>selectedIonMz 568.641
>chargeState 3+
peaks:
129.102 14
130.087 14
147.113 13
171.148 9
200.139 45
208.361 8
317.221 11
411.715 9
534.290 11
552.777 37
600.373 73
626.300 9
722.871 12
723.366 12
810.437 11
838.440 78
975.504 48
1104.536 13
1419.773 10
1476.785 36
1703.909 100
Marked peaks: 129.102 [y1-18] | 130.087 [y1-17] | 147.113 [y1] | 200.139 [a2] | 317.221 [y3] | 552.777 [b9^2] | 600.373 [y6] | 722.871 [b13^2] | 838.440 [b7] | 975.504 [b8] | 1104.536 [b9] | 1476.785 [y13] | 1703.909 [precursor]
Peptide: NIERPVEHEPSVGIK
Confidence: near certain, 99%
PTMs: none | Calculated mass: 1702.9002 Da | Intensity explained: 86% | Cleavages seen: 7 of 14 | Organism: Trichoplusia ni | Observed mass: 1702.901 Da | Order taken from the database: N1-I2, E3-E7, P10-V12

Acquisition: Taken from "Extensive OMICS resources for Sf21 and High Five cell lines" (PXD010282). The study's record names Spodoptera frugiperda and Trichoplusia ni. The sample: strain: High Five; material: cells; extract: tryptic peptides, high pH reversed-phase prefractionated; method: MaxQuant Andromeda peak list, HCD FTMS. Digestion: trypsin. These are deconvoluted peaks, so an ion of higher charge, the precursor included, can appear at its 1+ m/z.